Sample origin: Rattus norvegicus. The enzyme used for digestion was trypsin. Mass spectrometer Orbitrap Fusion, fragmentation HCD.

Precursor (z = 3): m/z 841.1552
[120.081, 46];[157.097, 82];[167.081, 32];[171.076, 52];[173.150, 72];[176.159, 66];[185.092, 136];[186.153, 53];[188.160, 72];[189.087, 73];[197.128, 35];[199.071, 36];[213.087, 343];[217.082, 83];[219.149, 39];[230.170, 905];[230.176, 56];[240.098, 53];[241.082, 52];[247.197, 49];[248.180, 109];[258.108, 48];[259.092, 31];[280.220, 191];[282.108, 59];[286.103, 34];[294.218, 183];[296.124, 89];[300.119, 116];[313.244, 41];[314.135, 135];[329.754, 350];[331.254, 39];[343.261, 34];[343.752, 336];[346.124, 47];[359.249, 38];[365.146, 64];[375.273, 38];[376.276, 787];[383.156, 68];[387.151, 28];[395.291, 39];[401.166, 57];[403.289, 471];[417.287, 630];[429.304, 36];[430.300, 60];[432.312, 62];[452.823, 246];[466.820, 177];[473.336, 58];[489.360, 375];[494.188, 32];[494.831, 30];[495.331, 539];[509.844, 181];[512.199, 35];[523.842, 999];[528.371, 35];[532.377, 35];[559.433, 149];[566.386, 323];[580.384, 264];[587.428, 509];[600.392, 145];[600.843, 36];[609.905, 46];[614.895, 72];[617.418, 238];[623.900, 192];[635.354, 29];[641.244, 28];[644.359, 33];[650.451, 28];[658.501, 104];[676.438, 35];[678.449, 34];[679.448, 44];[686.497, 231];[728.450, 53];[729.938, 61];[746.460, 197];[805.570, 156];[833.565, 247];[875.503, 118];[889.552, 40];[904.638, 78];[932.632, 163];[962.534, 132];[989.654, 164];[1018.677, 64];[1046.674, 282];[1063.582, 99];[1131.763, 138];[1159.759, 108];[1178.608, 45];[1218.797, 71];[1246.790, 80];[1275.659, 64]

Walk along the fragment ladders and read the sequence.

Neutral mass 2520.444 Da (precursor m/z 841.1552, 3+).

From a start of water plus a proton (19.018), the y ions read from the C-terminal end:
y1 376.276: +357.258 = K(+229.16)
y2 489.360: +113.084 = L/I
y3 617.418: +128.058 = Q
y4 746.460: +129.042 = E
y5 875.503: +129.043 = E
y6 962.534: +87.031 = S
y7 1063.582: +101.048 = T
y8 1178.608: +115.026 = D
y9 1275.659: +97.051 = P
From the last y ion to the intact peptide (MH+): 1245.79 = a gap that this step does not resolve

b ladder (N-terminus first), start = proton (1.007):
b1 587.428: +586.421 = K(+229.16) with the terminal +229.16
b2 686.497: +99.069 = V
b3 833.565: +147.068 = F
b4 932.632: +99.067 = V
b5 989.654: +57.022 = G
b6 1046.674: +57.020 = G
b7 1159.759: +113.085 = L/I
b8 1246.790: +87.031 = S

Answer: the peptide is [TMT6plex]-K[TMT6plex]VFVGGLSPDTSEEQIK[TMT6plex], with calculated mass 2520.441 Da. Caveat: nothing in these steps tells L from I.

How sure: 99%
Ion assignments:
376.276	y1
489.360	y2
617.418	y3
746.460	y4
875.503	y5
962.534	y6
1063.582	y7
1178.608	y8
1275.659	y9
587.428	b1
294.218	b1^2+
686.497	b2
343.752	b2^2+
833.565	b3
417.287	b3^2+
932.632	b4
466.820	b4^2+
989.654	b5
495.331	b5^2+
1046.674	b6
523.842	b6^2+
1159.759	b7
580.384	b7^2+
1246.790	b8
623.900	b8^2+
729.938	b10^2+
359.249	y1-NH3
600.392	y3-NH3
728.450	y4-H2O
614.895	b8-H2O^2+
559.433	a1
658.501	a2
805.570	a3
904.638	a4
1018.677	a6
1131.763	a7
1218.797	a8
157.097	int VG
167.081	int SP-H2O
171.076	int TS-H2O
185.092	int SP
189.087	int TS
199.071	int DT-H2O
213.087	int PD
217.082	int DT
240.098	int EQ-H2O
241.082	int EE-H2O
258.108	int EQ
259.092	int EE
282.108	int SPD-H2O
296.124	int PDT-H2O
300.119	int SPD
314.135	int PDT
346.124	int SEE
387.151	int EEQ
401.166	int SPDT
120.081	imm F
230.170	intact tag